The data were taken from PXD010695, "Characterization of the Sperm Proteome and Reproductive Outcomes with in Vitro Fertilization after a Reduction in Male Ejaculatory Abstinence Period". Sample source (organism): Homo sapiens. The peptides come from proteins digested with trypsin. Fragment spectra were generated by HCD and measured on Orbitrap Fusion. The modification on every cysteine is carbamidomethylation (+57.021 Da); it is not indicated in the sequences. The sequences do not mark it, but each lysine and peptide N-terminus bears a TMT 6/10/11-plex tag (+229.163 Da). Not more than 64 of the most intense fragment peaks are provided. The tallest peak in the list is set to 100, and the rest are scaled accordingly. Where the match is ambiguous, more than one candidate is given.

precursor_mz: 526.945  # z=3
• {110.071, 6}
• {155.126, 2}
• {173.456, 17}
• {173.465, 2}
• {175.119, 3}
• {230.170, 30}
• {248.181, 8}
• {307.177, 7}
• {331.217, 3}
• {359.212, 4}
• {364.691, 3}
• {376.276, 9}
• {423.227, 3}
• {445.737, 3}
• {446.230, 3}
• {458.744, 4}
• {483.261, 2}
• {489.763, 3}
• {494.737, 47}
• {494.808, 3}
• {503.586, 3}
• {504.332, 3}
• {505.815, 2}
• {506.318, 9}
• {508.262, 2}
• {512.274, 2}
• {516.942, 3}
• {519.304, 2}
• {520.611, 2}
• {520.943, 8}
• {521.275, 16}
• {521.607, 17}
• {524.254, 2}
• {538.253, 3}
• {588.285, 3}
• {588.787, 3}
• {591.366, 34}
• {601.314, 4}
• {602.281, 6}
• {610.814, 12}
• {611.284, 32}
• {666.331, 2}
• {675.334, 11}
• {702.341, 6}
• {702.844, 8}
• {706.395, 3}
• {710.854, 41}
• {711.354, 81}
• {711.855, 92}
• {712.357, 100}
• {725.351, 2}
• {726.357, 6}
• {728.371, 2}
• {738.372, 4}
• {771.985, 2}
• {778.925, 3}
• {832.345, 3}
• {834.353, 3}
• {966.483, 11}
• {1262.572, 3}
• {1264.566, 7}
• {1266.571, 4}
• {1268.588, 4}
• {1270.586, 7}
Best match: ENQHLDSQK with a sodium ion in place of a proton (+21.982 Da) (unlocalised), probability 0.90
Protein's organism: Homo sapiens
Measured neutral mass: 1577.813 Da
What each peak is: immonium H (110.071); intact tag (230.170); a1 (331.217); b1 (359.212); y4++ (364.691); y1 (376.276); y6++ (489.763); b6++ (494.737); y2 (504.332); precursor-H2O+++ (520.943); precursor-NH3+++ (521.275); precursor-NH3+++ M+1 (521.607); b7++ (538.253); y3 (591.366); b3 (601.314); b8++ (602.281); y8++ (610.814); y4-NH3 (711.354); y4 (728.371); b4 (738.372)